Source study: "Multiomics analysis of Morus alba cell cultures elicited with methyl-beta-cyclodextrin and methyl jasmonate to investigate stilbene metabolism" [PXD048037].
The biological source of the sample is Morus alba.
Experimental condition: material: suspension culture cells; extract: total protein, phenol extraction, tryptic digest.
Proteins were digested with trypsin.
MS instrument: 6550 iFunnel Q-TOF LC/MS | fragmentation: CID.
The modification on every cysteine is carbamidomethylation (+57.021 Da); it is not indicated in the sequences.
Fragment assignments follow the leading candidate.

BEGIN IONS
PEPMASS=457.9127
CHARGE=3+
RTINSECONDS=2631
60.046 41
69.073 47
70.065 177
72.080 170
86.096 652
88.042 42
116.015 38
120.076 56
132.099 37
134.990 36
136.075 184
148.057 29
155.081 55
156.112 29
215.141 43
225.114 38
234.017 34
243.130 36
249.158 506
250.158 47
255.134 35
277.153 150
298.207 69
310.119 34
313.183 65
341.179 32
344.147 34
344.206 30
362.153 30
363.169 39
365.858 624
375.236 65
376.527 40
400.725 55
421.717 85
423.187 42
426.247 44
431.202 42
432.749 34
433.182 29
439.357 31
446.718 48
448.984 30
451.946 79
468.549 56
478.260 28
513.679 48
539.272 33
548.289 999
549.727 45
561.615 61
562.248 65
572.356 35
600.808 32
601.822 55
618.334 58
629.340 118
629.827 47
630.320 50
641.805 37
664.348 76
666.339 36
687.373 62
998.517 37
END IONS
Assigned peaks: immonium S (60.046), immonium P (70.065), immonium V (72.080), immonium L/I (86.096), immonium Y (136.075), int. PG (155.081), a2+ (249.158), b2+ (277.153), y3+ (375.236), y7++ (421.717), y10++ (548.289), y5+ (618.334), y11++ (629.827), y9+ (998.517)
Best candidate: IYPGVSHGWTVR
Reliability: 98%
Molecular formula: C64H94N18O16; Precursor mass error: +4.9 ppm; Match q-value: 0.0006; Protein: Dienelactone hydrolase domain-containing protein (L484_010049, W9RL70); Precursor neutral mass: 1370.716 Da; Residues the ladder does not order: G4-V5, S6-H7, G8-W9, T10-R12